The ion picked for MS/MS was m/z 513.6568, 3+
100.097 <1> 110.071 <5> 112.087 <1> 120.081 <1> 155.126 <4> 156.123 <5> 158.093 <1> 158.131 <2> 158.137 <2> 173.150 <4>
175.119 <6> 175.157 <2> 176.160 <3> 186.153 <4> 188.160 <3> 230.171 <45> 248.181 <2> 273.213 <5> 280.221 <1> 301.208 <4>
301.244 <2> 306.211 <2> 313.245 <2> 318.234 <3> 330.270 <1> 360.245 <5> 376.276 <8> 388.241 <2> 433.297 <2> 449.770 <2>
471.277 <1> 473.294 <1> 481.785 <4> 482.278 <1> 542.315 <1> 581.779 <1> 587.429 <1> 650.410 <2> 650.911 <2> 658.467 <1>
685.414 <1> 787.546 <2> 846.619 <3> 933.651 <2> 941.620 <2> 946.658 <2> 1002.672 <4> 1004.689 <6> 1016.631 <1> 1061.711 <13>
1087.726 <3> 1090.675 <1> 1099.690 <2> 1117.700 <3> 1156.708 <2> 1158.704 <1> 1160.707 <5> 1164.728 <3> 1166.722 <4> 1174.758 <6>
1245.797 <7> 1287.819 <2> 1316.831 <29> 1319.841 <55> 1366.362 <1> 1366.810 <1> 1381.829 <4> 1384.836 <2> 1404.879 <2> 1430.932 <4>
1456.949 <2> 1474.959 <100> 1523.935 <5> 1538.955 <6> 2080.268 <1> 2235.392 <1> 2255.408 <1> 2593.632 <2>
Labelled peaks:
ion	m/z
y1 +K[TMT6plex]	376.276
y3 +LK[TMT6plex]	846.619
y4 +S	933.651
y5 +A	1004.689
b1 +[TMT6plex]-A	301.208
b2 +S	388.241
y6-64	1087.726
y7-64	1174.758
b3-64	471.277
b4-64	542.315
b7-64	1099.690
a1	273.213
a2	360.245
precursor	1538.955
cleaved tag	230.171
Proposed peptides:
  [TMT6plex]-ASM[Oxidation]ASLK[TMT6plex]K[TMT6plex] [probable, 90%]
Modified residues: a TMT 6/10/11-plex tag on the N-terminus, oxidation on M3, a TMT 6/10/11-plex tag on K7 and a TMT 6/10/11-plex tag on K8
Explained intensity: 23%
Species: Homo sapiens
Precursor neutral mass: 1537.949 Da
Residues whose order the peaks leave open: L6-K7

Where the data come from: The sample derives from Homo sapiens. The sample: strain: iPSC line with NKX2-1 GFP and SFTPC tdTomato reporters; material: iPSC-derived alveolar epithelial type 2 cells; genotype: doxycycline-inducible KRAS G12D in AAVS1; extract: whole proteome; tmt mix: doxycycline vs vehicle. The digest was prepared with trypsin. MS used: Q Exactive HF-X. Note that fragments of known charge are reported as if singly charged.